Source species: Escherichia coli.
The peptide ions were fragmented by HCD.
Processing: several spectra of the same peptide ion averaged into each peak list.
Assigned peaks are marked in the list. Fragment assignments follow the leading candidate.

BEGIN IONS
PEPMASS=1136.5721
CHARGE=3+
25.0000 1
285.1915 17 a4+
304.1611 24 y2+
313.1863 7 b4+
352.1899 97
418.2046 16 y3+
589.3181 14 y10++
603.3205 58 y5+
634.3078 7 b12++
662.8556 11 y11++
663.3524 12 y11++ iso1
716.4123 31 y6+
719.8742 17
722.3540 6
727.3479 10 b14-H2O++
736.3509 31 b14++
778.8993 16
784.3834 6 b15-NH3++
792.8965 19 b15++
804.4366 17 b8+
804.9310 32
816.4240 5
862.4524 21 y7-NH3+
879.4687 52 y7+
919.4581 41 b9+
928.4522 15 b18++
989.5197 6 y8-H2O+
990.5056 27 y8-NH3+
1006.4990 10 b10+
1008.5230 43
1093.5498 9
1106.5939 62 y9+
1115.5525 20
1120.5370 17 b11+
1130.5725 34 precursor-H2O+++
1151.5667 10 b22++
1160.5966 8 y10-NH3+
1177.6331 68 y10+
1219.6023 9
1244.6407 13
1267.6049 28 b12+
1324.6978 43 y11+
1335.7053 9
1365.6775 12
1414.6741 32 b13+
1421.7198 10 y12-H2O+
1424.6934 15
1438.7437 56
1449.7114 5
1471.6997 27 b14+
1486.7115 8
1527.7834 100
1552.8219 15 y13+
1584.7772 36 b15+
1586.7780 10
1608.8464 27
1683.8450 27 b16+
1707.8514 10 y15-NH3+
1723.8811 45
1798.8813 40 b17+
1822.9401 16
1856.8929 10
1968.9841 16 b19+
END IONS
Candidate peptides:
- VGGVATYRN[+0.9840]SNFFGLVDGLN[+0.9840]FAVQYLGKNER: probable, 95%
- VGGVATYRNSN[+0.9840]FFGLVDGLN[+0.9840]FAVQYLGKNER: outside chance, 5%
Mods: deamidation on N9 and deamidation on N20 | Theoretical neutral mass: 3406.6946 Da | Explained intensity: 62% | Backbone bonds with an ion: 21 of 30 | Protein: Outer membrane porin F (ompF, P02931) | Protein positions: 155-185 | Order not fixed by the main ion series: V1-V4, A5-R8, V23-Q24, G27-K28, E30-R31